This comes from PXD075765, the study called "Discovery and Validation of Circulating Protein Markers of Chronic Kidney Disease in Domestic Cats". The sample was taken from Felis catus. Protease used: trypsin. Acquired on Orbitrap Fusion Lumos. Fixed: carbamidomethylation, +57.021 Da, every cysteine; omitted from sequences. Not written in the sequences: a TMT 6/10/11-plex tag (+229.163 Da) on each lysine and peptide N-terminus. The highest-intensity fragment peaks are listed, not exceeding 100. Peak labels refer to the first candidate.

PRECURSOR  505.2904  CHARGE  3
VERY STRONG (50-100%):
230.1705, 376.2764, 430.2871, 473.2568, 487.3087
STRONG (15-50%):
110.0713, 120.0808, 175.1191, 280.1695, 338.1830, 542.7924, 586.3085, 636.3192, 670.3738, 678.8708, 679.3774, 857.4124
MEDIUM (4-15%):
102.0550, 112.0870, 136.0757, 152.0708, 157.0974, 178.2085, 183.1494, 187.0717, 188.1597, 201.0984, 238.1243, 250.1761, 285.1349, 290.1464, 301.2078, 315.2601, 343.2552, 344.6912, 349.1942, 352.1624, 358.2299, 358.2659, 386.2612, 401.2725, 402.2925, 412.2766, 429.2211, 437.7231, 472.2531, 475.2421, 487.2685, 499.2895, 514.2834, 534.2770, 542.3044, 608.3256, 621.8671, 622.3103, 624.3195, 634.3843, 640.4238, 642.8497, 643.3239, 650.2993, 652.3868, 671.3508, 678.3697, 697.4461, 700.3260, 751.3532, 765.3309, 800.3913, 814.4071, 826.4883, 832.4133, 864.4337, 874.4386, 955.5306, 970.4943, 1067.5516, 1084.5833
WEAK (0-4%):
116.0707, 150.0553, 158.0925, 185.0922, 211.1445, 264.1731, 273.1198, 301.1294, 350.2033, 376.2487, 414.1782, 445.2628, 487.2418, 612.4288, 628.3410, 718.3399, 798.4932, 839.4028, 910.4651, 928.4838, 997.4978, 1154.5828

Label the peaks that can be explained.
y1: 175.1191
y2: 290.1464
y4++: 280.1695
y5++: 344.6912
y7: 874.4386
y7++: 437.7231
y9: 1084.5833
y9++: 542.7924
y10++: 586.3085
b1: 343.2552
b2: 430.2871
b4: 640.4238
b5: 697.4461
b6: 826.4883
b7: 955.5306
b10++: 670.3738
y1-NH3: 158.0925
y2-NH3: 273.1198
y3-NH3: 429.2211
y4-NH3: 542.3044
y5-NH3: 671.3508
y6-NH3: 800.3913
y7-NH3: 857.4124
y8-NH3: 970.4943
y9-NH3: 1067.5516
y9-NH3++: 534.2770
y10-NH3: 1154.5828
b2-H2O: 412.2766
a1: 315.2601
a2: 402.2925
a4: 612.4288
a6: 798.4932
precursor-H2O+++: 499.2895
immonium E: 102.0550
immonium R-NH3: 112.0870
tag ion: 230.1705

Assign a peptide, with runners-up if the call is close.
LSPLGEELRDR [99%]

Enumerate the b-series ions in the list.
b1, b2, b4, b5, b6, b7 and b10.

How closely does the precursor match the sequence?
The theoretical m/z is 505.2894, which gives an error of +2.0 ppm.